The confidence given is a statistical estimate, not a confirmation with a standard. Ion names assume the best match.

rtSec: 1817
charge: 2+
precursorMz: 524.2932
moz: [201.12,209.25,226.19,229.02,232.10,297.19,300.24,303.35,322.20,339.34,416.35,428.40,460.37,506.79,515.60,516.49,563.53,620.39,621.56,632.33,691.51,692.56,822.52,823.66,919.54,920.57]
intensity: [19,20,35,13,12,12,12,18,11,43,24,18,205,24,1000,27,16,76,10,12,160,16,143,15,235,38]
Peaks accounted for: 226.19 -> b2+ | 339.34 -> b3-H2O+ | 416.35 -> y4+ | 460.37 -> y9++ | 515.60 -> p-H2O++ | 620.39 -> y6+ | 621.56 -> y6+ iso1 | 691.51 -> y7+ | 692.56 -> y7+ iso1 | 822.52 -> y8+ | 823.66 -> y8+ iso1 | 919.54 -> y9+ | 920.57 -> y9+ iso1
Match: KPMAGFIAGR
Match probability: 0.99
Calculated monoisotopic mass: 1046.5695 Da; Precursor error: +2.2 ppm; Intensity explained: 90%; Bonds covered: 5 of 9; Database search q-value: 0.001; Neutral mass: 1046.572 Da

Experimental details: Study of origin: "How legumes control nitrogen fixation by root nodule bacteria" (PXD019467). Organism: Rhizobium johnstonii 3841. Experimental condition: strain: 3841; material: bacterial cells (nodule bacteroids mixed with free-living cells); mix: unlabelled pea nodule bacteroids vs 15N-labelled free-living cells (AMS with succinate). Protein digestion was performed with trypsin. Fragment spectra were generated by CID and measured on LTQ Orbitrap. MS2 resolution: low (0.5 m/z tolerance).